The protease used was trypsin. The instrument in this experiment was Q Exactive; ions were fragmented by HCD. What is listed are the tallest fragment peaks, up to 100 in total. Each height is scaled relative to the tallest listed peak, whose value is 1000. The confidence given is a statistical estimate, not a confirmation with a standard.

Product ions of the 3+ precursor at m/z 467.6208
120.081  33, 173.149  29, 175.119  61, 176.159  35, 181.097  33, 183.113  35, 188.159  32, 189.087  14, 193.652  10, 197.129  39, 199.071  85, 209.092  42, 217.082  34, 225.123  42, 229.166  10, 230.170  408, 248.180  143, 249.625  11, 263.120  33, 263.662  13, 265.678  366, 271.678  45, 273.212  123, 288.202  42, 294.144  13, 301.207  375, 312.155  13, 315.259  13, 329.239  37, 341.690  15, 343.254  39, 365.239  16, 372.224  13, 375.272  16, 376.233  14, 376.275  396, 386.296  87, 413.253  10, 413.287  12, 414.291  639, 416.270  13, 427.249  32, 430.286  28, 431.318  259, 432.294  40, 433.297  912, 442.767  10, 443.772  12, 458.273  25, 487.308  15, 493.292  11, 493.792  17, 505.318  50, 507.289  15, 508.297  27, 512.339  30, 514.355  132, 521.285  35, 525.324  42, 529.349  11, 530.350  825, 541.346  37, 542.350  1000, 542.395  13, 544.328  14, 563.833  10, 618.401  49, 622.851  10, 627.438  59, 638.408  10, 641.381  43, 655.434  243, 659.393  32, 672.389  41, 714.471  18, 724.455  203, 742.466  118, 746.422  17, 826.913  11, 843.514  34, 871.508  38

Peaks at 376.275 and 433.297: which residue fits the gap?
The separation is 57.022, consistent with glycine (G) at residue mass 57.021.

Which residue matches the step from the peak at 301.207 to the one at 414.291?
The gap comes to 113.084. The residue that fits is leucine or isoleucine (L/I), residue mass 113.084.

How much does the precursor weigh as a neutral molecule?
With 1.00728 as the proton mass, (m/z − 1.00728) × 3 = 1399.841 Da.

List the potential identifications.
  [TMT6plex]-ALQLSEPGK[TMT6plex] | 99%

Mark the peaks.
189.087 int(SE-CO)
199.071 int(SE-H2O)
217.082 int(SE)
230.170 cleaved tag
265.678 y3++
273.212 a1
301.207 b1
376.275 y1
386.296 a2
414.291 b2
416.270 y2-NH3
433.297 y2
512.339 y3-H2O
514.355 a3
525.324 b3-NH3
530.350 y3
542.350 b3
627.438 a4
638.408 b4-NH3
641.381 y4-H2O
655.434 b4
659.393 y4
714.471 a5
724.455 b5-H2O
742.466 b5
746.422 y5
843.514 a6
871.508 b6

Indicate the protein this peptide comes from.
Transmembrane protein 126A (TMEM126A, Q9H061), residues 184 to 192.

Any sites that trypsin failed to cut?
None present.

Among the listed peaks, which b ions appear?
b1, b2, b3, b4, b5 and b6.

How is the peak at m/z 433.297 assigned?
At m/z 433.297 the ion is y2, which denotes the last 2 residues (GK), charge 1+.